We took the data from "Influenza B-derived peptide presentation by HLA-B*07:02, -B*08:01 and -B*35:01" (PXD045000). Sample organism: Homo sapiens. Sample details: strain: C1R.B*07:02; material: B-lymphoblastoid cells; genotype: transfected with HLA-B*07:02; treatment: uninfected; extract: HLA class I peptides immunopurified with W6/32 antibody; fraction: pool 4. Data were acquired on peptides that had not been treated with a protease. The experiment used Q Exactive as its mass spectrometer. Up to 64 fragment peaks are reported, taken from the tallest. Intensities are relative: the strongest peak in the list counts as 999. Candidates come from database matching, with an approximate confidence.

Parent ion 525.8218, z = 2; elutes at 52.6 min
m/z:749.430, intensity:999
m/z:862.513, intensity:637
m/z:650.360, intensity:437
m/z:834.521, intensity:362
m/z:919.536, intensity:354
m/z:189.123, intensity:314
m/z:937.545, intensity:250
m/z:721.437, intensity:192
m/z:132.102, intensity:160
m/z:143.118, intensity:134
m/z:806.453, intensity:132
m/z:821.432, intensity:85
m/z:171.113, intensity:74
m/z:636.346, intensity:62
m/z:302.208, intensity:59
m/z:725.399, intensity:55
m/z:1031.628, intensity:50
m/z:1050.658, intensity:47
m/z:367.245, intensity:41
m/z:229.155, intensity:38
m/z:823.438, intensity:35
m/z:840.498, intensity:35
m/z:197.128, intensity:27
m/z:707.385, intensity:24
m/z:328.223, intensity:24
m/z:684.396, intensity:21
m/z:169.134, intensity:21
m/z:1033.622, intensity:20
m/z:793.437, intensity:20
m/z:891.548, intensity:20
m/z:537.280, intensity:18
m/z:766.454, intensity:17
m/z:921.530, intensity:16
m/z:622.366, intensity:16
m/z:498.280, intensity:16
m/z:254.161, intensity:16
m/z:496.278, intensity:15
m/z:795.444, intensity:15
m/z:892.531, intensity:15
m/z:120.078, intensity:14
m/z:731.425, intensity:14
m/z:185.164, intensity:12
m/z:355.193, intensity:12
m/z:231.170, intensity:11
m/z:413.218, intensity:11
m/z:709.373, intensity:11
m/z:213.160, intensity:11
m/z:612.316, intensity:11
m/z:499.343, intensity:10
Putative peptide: IPRPGEVLGL, 0.99
PTMs: none
Monoisotopic mass: 1049.6233 Da
Precursor error: +5.4 ppm
Bonds covered: 7 of 9
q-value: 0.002
Protein: ATP-binding cassette sub-family E member 1 (ABCE1, P61221)
Species: Homo sapiens
Measured neutral mass: 1049.629 Da
Order taken from the database: P4-E6
Fragment matches: {"749.430": "b(7)", "862.513": "b(8)", "650.360": "b(6)", "834.521": "a(8)", "919.536": "b(9)", "189.123": "y(2)", "937.545": "y(9)", "721.437": "a(7)", "132.102": "y(1)", "171.113": "y(2)-H2O", "636.346": "int(PRPGEV)", "302.208": "y(3)", "367.245": "b(3)", "840.498": "y(8)", "684.396": "y(7)", "537.280": "int(PRPGE)", "622.366": "a(6)", "254.161": "int(PR)", "496.278": "int(PGEVL)", "731.425": "b(7)-H2O", "185.164": "int(VL-CO)", "213.160": "int(VL)"}